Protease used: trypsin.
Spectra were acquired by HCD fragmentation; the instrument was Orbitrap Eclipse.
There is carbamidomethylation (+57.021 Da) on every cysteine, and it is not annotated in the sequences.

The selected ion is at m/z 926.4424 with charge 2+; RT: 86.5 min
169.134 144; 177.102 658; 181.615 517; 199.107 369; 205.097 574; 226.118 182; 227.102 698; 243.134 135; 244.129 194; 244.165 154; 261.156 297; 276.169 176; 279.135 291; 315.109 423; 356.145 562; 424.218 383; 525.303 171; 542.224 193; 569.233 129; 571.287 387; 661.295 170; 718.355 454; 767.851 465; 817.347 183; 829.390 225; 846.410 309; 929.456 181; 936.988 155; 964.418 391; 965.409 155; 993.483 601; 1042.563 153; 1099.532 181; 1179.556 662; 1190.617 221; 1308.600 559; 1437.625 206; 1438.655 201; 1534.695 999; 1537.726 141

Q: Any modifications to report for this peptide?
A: Negative.

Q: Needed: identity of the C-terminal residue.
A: Lysine, symbol K.

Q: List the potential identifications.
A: GFLPEEWFQFFYNK
Match confidence: very strong, 99%

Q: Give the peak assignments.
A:
ion	m/z
y11	1534.695
int(PE)	227.102
y8	1179.556
a2	177.102
y7	993.483
b2	205.097
int(PEE)	356.145
y9	1308.600
y11^2	767.851
y5	718.355
y4	571.287
y3	424.218
int(PE-CO)	199.107
y6	846.410
y2	261.156
y6-NH3	829.390
y2-NH3	244.129
int(PEEW)	542.224
int(PEEWFQ)	817.347

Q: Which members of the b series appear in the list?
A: b2.

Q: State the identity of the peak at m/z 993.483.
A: m/z 993.483, ion y7, the last 7 residues (FQFFYNK), charge 1+.